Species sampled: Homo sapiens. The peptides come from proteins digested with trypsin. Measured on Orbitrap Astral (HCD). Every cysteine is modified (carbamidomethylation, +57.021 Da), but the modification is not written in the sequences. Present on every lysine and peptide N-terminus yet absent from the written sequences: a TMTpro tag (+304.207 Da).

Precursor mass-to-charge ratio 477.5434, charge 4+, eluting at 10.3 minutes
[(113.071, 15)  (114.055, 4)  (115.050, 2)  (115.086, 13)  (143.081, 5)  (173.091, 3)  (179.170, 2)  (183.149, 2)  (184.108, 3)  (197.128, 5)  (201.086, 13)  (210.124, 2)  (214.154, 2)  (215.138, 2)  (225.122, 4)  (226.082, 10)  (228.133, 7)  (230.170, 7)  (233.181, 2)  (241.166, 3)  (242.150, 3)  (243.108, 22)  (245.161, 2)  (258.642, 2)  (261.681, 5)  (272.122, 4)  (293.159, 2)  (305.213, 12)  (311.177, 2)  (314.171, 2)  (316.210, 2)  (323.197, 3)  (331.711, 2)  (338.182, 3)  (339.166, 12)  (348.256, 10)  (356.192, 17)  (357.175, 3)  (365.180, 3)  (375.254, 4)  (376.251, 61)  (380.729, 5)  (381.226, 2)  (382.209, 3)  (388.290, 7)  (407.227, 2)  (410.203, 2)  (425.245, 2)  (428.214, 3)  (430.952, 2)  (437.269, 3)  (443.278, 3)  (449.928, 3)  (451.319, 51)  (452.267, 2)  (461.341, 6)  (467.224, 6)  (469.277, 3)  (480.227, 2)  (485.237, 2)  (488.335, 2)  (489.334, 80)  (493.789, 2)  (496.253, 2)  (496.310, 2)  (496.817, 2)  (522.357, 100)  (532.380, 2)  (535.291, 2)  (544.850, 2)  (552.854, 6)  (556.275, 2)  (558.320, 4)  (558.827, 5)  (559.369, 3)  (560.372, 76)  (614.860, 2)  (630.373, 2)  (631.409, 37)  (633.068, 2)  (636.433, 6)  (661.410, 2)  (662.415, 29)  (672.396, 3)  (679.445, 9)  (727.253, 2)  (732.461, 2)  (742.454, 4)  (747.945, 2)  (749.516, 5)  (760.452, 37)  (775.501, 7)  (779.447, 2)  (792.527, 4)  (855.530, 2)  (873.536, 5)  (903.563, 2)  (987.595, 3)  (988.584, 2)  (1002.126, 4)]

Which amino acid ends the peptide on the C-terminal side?
Lysine, written K.

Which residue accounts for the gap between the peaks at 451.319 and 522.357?
The two peaks differ by 71.038; this matches alanine (A), residue mass 71.037.

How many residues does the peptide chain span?
12 residues in total.

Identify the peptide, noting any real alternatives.
ALAAELNQLR[Deamidated]AK - 90%

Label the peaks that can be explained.
522.357 y2
489.334 b2
560.372 b3
376.251 b1
451.319 y1
760.452 b5
631.409 b4
662.415 y3-NH3
243.108 internal NQ
356.192 internal LNQ
115.086 internal AA-CO
201.086 internal AE
305.213 intact tag
339.166 internal ELN-H2O
348.256 a1
679.445 y3
775.501 y4-NH3
228.133 internal LN
461.341 a2
873.536 b6
261.681 y2++
143.081 internal AA
272.122 internal AAE
792.527 y4
173.091 internal AE-CO
428.214 internal AELN
242.150 internal QL
357.175 internal ELN
469.277 internal LNQL
331.711 y3-NH3++
855.530 b6-H2O
630.373 y8-NH3++
532.380 a3
485.237 internal ELNQ
314.171 internal AEL
903.563 y5-NH3
732.461 a5
214.154 internal QL-CO

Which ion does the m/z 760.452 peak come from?
For m/z 760.452, the assignment is b5: the first 5 residues (ALAAE), charge 1+.

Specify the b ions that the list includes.
b1, b2, b3, b4, b5 and b6.

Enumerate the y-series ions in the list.
y1, y2, y3 and y4.

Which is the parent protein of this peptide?
Glial fibrillary acidic protein (GFAP, P14136), residues 96 to 107.